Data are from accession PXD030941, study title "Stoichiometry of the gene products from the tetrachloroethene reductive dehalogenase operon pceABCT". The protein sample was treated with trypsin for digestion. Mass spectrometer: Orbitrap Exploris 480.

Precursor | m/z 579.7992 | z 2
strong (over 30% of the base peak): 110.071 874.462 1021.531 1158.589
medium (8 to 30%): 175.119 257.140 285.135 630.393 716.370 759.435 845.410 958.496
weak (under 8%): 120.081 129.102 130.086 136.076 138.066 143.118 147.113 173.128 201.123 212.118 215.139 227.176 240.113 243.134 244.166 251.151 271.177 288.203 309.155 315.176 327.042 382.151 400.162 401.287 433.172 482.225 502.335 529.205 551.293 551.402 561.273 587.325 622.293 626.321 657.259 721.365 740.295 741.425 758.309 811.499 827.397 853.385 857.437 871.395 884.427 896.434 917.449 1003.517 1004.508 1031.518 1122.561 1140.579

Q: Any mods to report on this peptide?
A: Nope.

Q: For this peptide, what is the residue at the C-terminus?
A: Arginine (R)

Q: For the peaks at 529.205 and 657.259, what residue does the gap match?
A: Subtraction gives 128.054, which matches the residue mass of glutamine (Q) (128.059).

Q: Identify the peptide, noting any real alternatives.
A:
* HFDEQTLLR 0.99

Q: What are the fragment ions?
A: imm(H) at 110.071, imm(F) at 120.081, y1 at 175.119, internal-TL at 215.139, internal-LL at 227.176, a2 at 257.140, y2-NH3 at 271.177, b2 at 285.135, y2 at 288.203, b3-H2O at 382.151, b3 at 400.162, y3 at 401.287, y4 at 502.335, b4 at 529.205, y5 at 630.393, b5 at 657.259, b6-H2O at 740.295, y6-H2O at 741.425, b6 at 758.309, y6 at 759.435, b7-H2O at 853.385, y7-NH3 at 857.437, b7 at 871.395, y7 at 874.462, y8-H2O at 1003.517, y8-NH3 at 1004.508, y8 at 1021.531, parent at 1158.589

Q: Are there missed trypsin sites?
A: Missed cleavages: none.

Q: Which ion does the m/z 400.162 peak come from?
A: m/z 400.162 corresponds to b3, i.e. the first 3 residues (HFD), charge 1+.